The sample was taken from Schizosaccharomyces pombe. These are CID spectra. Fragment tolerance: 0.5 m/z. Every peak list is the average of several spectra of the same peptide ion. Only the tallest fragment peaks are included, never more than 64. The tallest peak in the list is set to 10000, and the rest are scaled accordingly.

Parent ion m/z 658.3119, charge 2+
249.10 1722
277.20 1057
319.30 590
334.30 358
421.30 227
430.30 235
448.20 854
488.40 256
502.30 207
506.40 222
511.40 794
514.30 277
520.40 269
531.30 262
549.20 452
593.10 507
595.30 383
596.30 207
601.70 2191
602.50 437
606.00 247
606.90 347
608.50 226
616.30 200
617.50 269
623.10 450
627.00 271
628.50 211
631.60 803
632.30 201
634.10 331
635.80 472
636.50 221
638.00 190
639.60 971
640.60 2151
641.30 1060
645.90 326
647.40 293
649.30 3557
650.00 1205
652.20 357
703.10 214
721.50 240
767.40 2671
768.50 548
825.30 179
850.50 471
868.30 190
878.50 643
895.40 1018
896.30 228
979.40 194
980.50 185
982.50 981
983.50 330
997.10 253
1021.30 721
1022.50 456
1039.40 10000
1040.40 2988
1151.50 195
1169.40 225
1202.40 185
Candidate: LYGSQDGFETAK
Chance of being right: 0.99
Modified residues: none; Chemical formula: C58H86N14O21; Explained intensity: 67%; Source protein: Vacuolar protein-sorting protein bro1 (bro1, O13783); Position in protein: 358-369
Marked peaks: 249.10 = a2, 277.20 = b2, 319.30 = y3, 334.30 = b3, 421.30 = b4, 430.30 = y4-H2O, 448.20 = y4, 520.40 = y10^2, 531.30 = b5-H2O, 549.20 = b5, 595.30 = y5, 601.70 = y11^2, 649.30 = precursor-H2O^2, 767.40 = y7, 768.50 = y7 isotope, 850.50 = b8-H2O, 868.30 = b8, 878.50 = y8-NH3, 895.40 = y8, 896.30 = y8 isotope, 979.40 = b9-H2O, 982.50 = y9, 983.50 = y9 isotope, 1039.40 = y10, 1040.40 = y10 isotope, 1151.50 = b11-H2O, 1169.40 = b11